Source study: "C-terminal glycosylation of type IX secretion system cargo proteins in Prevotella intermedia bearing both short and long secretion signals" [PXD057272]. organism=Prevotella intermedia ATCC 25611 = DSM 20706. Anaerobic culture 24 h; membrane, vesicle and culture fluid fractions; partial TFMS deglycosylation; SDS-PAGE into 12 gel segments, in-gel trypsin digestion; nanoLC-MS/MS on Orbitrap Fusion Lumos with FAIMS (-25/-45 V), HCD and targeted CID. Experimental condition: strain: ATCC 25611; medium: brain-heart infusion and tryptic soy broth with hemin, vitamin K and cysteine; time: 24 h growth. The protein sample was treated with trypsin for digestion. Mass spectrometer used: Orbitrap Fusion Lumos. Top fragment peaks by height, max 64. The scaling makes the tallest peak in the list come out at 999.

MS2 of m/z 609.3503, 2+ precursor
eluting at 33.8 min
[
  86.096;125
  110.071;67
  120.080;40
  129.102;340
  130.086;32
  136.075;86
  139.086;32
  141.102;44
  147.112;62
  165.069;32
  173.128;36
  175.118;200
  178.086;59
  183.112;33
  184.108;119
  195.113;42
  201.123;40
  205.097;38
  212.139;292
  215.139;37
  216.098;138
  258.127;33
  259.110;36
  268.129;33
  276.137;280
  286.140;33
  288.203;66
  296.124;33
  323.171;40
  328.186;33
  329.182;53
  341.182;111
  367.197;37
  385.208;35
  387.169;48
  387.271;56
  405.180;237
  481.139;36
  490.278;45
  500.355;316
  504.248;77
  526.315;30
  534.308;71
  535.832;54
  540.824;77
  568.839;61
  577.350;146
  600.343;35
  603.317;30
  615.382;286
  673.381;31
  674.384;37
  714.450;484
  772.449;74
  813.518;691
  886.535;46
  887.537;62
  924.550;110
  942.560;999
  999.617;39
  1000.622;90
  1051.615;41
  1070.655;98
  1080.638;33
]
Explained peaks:
  175.118 y1
  288.203 y2
  387.271 y3
  500.355 y4
  615.382 y5
  714.450 y6
  813.518 y7
  942.560 y8
  1070.655 y9
  535.832 y9++
  276.137 b2
  405.180 b3
  504.248 b4
  603.317 b5
  924.550 y8-H2O
  212.139 b2-CH4SO
  258.127 b2-H2O
  259.110 b2-NH3
  341.182 b3-CH4SO
  387.169 b3-H2O
  577.350 prec-CH4SO++
  600.343 prec-H2O++
  328.186 internal-EVV
  86.096 immonium L/I
Best hit: M[+15.9949]KEVVDLVLR
Conf.: 0.99
Formula: C53H96N14O16S
Monoisotopic mass: 1216.6849 Da
Backbone bonds with an ion: 9 of 9
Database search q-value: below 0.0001
Observed mass: 1216.686 Da